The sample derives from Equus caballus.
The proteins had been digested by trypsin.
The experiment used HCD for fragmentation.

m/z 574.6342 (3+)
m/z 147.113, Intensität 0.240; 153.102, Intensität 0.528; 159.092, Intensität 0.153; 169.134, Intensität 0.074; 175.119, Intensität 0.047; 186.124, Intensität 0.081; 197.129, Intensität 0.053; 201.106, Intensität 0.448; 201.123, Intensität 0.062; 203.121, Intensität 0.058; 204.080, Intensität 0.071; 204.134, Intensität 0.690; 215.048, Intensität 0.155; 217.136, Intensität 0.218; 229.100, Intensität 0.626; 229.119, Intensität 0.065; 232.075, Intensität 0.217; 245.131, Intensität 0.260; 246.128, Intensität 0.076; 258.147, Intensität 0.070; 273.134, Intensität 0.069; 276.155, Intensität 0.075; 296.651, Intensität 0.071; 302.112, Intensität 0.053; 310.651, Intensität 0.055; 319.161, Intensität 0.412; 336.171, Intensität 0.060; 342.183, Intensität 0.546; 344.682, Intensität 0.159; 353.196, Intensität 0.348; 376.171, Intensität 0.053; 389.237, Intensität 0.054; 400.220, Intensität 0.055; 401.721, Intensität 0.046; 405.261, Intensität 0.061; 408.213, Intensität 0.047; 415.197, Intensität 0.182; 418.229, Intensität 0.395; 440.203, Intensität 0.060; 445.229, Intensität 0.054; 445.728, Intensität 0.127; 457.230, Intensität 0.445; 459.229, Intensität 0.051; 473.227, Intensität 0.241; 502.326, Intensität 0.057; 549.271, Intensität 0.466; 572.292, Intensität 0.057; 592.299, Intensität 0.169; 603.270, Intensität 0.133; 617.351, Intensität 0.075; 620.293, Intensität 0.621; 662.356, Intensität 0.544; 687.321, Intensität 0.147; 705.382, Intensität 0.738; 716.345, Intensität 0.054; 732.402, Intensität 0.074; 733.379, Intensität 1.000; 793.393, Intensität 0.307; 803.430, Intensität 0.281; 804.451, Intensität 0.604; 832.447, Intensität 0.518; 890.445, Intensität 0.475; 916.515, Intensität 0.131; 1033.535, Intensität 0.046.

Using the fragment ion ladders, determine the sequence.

With m/z 574.6342 and charge 3+, the precursor has a neutral mass of 1720.881 Da.

y-ion ladder, read starting at the C-terminus, from H2O plus a proton (19.018):
y1 147.113: +128.095 = K
y2 204.134: +57.021 = G
y3 319.161: +115.027 = D
y4 418.229: +99.068 = V
y5 549.271: +131.042 = M
y6 662.356: +113.085 = L/I
y7 793.393: +131.037 = M
y8 890.445: +97.052 = P
From the final y ion to the whole peptide (MH+): 831.44 = a gap of unknown composition

b ions, from the N-terminus, starting at a proton (1.007):
b 457.230: +456.223 = a gap of unknown composition
b 620.293: +163.063 = Y
b 733.379: +113.086 = L/I
b 832.447: +99.068 = V

That gives [456.223]YLVPMLMVDGK; these steps do not settle the rest. I and L are not distinguished.

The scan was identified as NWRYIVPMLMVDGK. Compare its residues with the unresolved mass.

- NWR: calculated 456.223, observed 456.223
Total: 1720.879 Da calculated, 1720.881 Da from the precursor.

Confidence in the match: 99%
Interpreted peaks: [(147.113, "y1"), (159.092, "Imm-W"), (169.134, "int(VP-CO)"), (186.124, "y2-H2O"), (197.129, "int(VP)"), (201.106, "y4-NH3^2"), (204.134, "y2"), (217.136, "int(ML-CO)"), (229.100, "int(PM)"), (229.119, "b3^2"), (245.131, "int(ML)"), (273.134, "a2"), (310.651, "b4^2"), (319.161, "y3"), (342.183, "int(PML)"), (376.171, "int(MLM)"), (400.220, "y4-H2O"), (408.213, "b6-NH3^2"), (418.229, "y4"), (440.203, "b3-NH3"), (445.728, "y8^2"), (457.230, "b3"), (459.229, "int(LMVD)"), (473.227, "int(PMLM)"), (549.271, "y5"), (572.292, "int(PMLMV)"), (592.299, "a4"), (603.270, "b4-NH3"), (620.293, "b4"), (662.356, "y6"), (687.321, "int(PMLMVD)"), (705.382, "a5"), (716.345, "b5-NH3"), (733.379, "b5"), (793.393, "y7"), (804.451, "a6"), (832.447, "b6"), (890.445, "y8")]